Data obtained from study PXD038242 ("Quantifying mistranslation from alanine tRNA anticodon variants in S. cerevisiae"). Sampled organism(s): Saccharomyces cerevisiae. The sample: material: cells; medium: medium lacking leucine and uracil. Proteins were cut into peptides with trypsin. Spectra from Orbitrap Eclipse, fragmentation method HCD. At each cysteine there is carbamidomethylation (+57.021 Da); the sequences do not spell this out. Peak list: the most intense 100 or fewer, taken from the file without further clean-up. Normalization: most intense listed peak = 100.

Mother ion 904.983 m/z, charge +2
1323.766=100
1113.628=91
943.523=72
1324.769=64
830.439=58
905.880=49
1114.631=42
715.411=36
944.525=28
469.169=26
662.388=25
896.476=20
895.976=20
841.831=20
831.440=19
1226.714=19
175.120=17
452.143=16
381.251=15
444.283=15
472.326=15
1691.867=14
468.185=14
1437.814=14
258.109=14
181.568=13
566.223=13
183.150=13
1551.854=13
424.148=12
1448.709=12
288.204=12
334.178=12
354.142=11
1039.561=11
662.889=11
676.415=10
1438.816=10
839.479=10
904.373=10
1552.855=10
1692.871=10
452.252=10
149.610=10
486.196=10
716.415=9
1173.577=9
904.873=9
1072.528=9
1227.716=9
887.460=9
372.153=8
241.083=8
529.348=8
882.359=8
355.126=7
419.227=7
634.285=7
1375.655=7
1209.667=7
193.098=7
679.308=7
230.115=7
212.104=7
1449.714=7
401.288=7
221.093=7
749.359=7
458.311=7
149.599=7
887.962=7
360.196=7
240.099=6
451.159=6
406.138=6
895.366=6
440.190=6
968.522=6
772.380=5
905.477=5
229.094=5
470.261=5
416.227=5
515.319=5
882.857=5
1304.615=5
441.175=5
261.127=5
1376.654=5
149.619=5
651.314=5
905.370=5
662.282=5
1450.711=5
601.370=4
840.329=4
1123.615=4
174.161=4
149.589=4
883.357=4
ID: QENNPIK(+42.01)IDNEALLR (0.99)
Intensity explained: 64%
Bond coverage: 13 of 14
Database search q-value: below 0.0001
From protein: COPII coat assembly protein SEC16 (SEC16, P48415)
Neutral mass: 1807.951 Da
Residues whose order the peaks leave open: Q1-E2
Fragment assignments:
175.120	y1
212.104	internal NP
229.094	internal NN
230.115	a2
240.099	b2-H2O
241.083	b2-NH3
258.109	b2
288.204	y2
354.142	b3-H2O
355.126	b3-NH3
372.153	b3
381.251	internal PIK(+42.01)
401.288	y3
468.185	b4-H2O
469.169	b4-NH3
472.326	y4
486.196	b4
566.223	b5-NH3
601.370	y5
662.388	y11(2+)
662.889	y11(2+) iso1
679.308	b6-NH3
715.411	y6
716.415	y6 iso1
830.439	y7
831.440	y7 iso1
895.976	precursor-H2O(2+)
896.476	precursor-H2O(2+) iso1
943.523	y8
944.525	y8 iso1
1113.628	y9
1114.631	y9 iso1
1226.714	y10
1227.716	y10 iso1
1323.766	y11
1324.769	y11 iso1
1437.814	y12
1438.816	y12 iso1
1551.854	y13
1552.855	y13 iso1